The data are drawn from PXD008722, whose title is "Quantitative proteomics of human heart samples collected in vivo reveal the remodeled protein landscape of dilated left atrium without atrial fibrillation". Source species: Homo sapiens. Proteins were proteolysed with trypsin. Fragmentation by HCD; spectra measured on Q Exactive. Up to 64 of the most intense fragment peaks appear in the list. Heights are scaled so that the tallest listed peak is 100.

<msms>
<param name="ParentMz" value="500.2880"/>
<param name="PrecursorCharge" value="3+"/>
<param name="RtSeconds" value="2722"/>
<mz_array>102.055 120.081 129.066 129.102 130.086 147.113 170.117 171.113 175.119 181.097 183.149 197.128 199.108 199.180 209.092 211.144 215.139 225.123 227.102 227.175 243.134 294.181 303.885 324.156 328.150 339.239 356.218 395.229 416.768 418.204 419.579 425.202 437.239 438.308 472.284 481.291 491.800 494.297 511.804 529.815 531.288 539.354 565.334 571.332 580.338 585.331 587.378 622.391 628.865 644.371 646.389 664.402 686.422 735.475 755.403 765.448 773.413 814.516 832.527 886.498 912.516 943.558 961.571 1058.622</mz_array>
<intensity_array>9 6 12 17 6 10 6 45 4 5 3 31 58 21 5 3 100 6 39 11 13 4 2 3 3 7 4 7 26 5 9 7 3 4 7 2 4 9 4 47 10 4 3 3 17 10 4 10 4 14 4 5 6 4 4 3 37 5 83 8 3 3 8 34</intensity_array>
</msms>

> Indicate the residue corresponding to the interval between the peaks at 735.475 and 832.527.
Spacing 97.052 -> proline (P), residue mass 97.053.

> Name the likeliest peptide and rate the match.
EIPTPEPLKVTFK
Conf.: secure
Next best: nothing close

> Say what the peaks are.
| m/z | ion |
|---|---|
| 102.055 | a1 |
| 120.081 | imm. F |
| 129.102 | y1-H2O |
| 130.086 | y1-NH3 |
| 147.113 | y1 |
| 171.113 | internal PT-CO |
| 181.097 | internal PT-H2O |
| 183.149 | internal IP-CO |
| 199.108 | internal PT |
| 209.092 | internal PE-H2O |
| 211.144 | internal IP |
| 215.139 | a2 |
| 225.123 | b2-H2O |
| 227.102 | internal PE |
| 243.134 | b2 |
| 294.181 | y2 |
| 324.156 | internal PEP |
| 328.150 | internal TPE |
| 339.239 | internal PLK |
| 395.229 | y3 |
| 416.768 | y7^2 |
| 419.579 | y11^3 |
| 425.202 | internal PTPE |
| 437.239 | internal PEPL |
| 438.308 | internal PLKV |
| 472.284 | y8-H2O^2 |
| 481.291 | y8^2 |
| 494.297 | y4 |
| 529.815 | y9^2 |
| 539.354 | internal PLKVT |
| 565.334 | internal PEPLK |
| 571.332 | y10-H2O^2 |
| 580.338 | y10^2 |
| 622.391 | y5 |
| 628.865 | y11^2 |
| 664.402 | internal PEPLKV |
| 686.422 | internal PLKVTF |
| 735.475 | y6 |
| 814.516 | y7-H2O |
| 832.527 | y7 |
| 943.558 | y8-H2O |
| 961.571 | y8 |
| 1058.622 | y9 |